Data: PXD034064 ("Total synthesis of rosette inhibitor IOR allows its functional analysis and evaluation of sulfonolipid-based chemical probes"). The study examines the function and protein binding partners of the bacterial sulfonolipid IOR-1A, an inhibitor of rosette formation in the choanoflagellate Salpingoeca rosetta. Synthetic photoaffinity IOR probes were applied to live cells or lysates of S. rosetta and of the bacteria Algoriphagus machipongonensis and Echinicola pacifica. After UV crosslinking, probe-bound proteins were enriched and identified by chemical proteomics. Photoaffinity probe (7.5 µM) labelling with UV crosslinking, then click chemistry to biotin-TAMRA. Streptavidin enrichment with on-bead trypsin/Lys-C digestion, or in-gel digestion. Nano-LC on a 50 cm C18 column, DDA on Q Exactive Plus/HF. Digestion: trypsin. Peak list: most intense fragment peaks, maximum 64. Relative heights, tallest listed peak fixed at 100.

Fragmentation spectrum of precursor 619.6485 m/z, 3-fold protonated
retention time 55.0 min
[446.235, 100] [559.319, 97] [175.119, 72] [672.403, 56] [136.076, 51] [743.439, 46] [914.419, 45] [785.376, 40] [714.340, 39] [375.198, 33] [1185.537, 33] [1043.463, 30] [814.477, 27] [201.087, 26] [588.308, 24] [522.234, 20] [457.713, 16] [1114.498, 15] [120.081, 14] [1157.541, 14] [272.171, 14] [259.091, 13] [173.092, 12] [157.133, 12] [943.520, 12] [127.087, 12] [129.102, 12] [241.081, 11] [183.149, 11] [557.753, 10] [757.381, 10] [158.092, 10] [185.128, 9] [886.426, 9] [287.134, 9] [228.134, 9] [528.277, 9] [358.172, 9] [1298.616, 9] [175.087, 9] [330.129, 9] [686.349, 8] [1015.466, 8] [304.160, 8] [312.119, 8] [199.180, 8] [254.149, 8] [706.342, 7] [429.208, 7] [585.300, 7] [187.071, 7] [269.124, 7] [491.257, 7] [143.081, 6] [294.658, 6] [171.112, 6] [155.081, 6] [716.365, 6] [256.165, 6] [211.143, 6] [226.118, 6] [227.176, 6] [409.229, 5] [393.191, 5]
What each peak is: 127.087: b2-NH3++, 143.081: int(AA), 157.133: int(AL-CO), 158.092: y1-NH3, 173.092: int(EA-CO), 175.119: y1, 185.128: int(AL), 187.071: int(EG), 199.180: int(LL-CO), 201.087: int(EA), 227.176: int(LL), 241.081: int(EE-H2O), 256.165: int(AAL), 259.091: int(EE), 287.134: y2-NH3, 304.160: y2, 312.119: int(EAE-H2O), 330.129: int(EAE), 358.172: y3-NH3, 375.198: y3, 393.191: b7++, 429.208: y4-NH3, 446.235: y4, 457.713: b8++, 522.234: b9++, 528.277: b4, 557.753: b10++, 559.319: y5, 585.300: b5, 672.403: y6, 686.349: a6, 714.340: b6, 743.439: y7, 757.381: a7, 785.376: b7, 814.477: y8, 886.426: a8, 914.419: b8, 943.520: y9, 1015.466: a9, 1043.463: b9, 1114.498: b10, 1157.541: a11, 1185.537: b11, 1298.616: b12
Shortlist:
  LREEGEAEEAALLAAER: secure, 99%
PTMs: none
Calculated monoisotopic mass: 1855.9276 Da
Mass error: -2.1 ppm
Intensity explained: 82%
Cleavages seen: 13 of 16
Protein's organism: Salpingoeca rosetta
Residues whose order the peaks leave open: L1-E4